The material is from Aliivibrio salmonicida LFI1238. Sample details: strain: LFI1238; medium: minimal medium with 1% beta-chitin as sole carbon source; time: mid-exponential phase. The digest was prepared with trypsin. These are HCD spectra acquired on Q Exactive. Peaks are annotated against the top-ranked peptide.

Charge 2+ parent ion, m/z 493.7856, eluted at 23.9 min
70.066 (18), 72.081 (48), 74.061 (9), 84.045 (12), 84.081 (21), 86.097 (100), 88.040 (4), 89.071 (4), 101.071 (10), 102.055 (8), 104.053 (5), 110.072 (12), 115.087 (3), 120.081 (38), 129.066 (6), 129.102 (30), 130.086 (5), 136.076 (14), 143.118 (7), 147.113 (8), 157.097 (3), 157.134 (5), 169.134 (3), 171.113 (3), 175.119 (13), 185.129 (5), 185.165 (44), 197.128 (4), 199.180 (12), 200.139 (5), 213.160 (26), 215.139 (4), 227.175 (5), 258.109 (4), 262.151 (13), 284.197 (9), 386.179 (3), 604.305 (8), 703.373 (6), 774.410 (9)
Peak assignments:
175.119  y1
262.151  y2
604.305  y5
703.373  y6
774.410  y7
213.160  b2
284.197  b3
185.165  a2
143.118  internal AV-CO
157.134  internal LA-CO
171.113  internal AV
185.129  internal LA
72.081  imm V
86.097  imm L/I
88.040  imm D
Ranked matches:
1. VLAVNLDSR (near certain, 99%)
Elemental formula: C42H75N13O14 | Monoisotopic mass: 985.5556 Da | Error: +1.0 ppm | Matched intensity: 55% | Bonds covered: 5 of 8 | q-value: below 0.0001 | Protein match: Ribonuclease R (rnr, B6EMP8) | Protein's organism: Aliivibrio salmonicida